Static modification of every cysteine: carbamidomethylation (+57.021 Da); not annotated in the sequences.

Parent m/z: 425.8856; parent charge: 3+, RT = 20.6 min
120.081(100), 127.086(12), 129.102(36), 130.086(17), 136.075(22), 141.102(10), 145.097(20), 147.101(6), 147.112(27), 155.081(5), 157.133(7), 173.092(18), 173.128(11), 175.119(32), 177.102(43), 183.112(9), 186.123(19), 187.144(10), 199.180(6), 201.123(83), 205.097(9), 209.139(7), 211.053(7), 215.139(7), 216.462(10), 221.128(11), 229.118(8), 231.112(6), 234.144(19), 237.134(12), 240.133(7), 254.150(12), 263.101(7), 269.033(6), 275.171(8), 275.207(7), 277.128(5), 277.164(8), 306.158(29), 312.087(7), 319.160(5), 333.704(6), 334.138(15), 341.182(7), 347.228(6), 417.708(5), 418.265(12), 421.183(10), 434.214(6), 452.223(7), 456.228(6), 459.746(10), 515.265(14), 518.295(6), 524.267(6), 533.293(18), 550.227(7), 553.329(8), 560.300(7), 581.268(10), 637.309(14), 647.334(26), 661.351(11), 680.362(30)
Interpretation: DLEGSLEQEKK [0.70] or anything else [0.30]
Observed mass: 1274.635 Da
Assigned peaks:
- 147.112: y1 +K
- 275.207: y2 +K
- 661.351: y5 +EQE
- 459.746: y8^2 +GSL
- 524.267: y9^2 +E
- 229.118: b2 +DL
- 129.102: y1-H2O
- 130.086: y1-NH3
- 515.265: y9-H2O^2
- 201.123: a2

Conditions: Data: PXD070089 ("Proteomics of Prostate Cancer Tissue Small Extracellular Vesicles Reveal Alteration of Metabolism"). The specimen is from Mus musculus. The sample: material: prostate tissue small extracellular vesicles; extract: ultracentrifugation with iodixanol density cushion. Digestion enzyme: trypsin. The instrument was Q Exactive HF, and the fragmentation method was HCD.